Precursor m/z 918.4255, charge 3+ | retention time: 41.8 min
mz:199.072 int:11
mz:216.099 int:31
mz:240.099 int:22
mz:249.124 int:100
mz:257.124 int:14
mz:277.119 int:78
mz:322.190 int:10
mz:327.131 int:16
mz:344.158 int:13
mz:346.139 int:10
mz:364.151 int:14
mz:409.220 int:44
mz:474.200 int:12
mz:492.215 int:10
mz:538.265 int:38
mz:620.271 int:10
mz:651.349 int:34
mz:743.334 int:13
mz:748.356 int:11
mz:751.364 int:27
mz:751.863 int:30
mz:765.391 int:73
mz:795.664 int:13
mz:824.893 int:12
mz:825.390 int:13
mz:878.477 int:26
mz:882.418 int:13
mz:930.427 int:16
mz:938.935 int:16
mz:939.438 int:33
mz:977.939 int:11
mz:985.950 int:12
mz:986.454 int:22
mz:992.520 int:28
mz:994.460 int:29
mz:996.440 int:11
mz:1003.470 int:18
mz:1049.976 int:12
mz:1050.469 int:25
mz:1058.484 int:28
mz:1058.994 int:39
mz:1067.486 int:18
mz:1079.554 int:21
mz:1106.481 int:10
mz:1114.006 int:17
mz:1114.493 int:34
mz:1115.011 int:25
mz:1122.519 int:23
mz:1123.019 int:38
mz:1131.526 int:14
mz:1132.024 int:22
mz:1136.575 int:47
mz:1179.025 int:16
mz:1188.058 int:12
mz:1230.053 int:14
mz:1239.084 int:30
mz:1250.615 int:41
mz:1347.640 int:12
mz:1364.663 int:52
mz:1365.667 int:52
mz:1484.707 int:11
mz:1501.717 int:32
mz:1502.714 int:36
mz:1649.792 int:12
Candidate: FESQQQQNN(+0.98)FHNNGSNINLESFR (confidence 65%); or FESQQQQN(+0.98)NFHNNGSNINLESFR (confidence 10%); or FESQQQQNNFHN(+0.98)NGSNINLESFR (confidence 10%)
The fragments leave the site open.
Source protein: PH domain-containing protein DDB_G0275795 (DDB_G0275795, Q1ZXL0) | Precursor neutral mass: 2752.255 Da
Annotation for the leading candidate: y2 at 322.190, y3 at 409.220, y4 at 538.265, y5 at 651.349, y6 at 765.391, y7 at 878.477, y8 at 992.520, y9 at 1079.554, y10 at 1136.575, y11 at 1250.615, y12 at 1364.663, y13 at 1501.717, y13²⁺ at 751.364, y14²⁺ at 824.893, y15²⁺ at 882.418, y16²⁺ at 939.438, y17²⁺ at 1003.470, y18²⁺ at 1067.486, y19²⁺ at 1131.526, y21²⁺ at 1239.084, b2 at 277.119, b3 at 364.151, b4 at 492.215, b5 at 620.271, y6-NH3 at 748.356, y12-NH3 at 1347.640, y13-NH3 at 1484.707, y16-H2O²⁺ at 930.427, y17-H2O²⁺ at 994.460, y18-H2O²⁺ at 1058.484, y18-NH3²⁺ at 1058.994, y19-H2O²⁺ at 1122.519, y19-NH3²⁺ at 1123.019, y21-H2O²⁺ at 1230.053, b3-H2O at 346.139, b4-H2O at 474.200, a2 at 249.124, SQ internal at 216.099, QQ internal at 257.124, SQQ internal at 344.158, y13²⁺ isotope at 751.863, y14²⁺ isotope at 825.390, y19²⁺ isotope at 1132.024, y12 isotope at 1365.667, y13 isotope at 1502.714

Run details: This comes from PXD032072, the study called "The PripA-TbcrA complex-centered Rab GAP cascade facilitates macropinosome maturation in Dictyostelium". Organism(s): Dictyostelium discoideum. Protease for the digest: trypsin. Instrument: Q Exactive, HCD.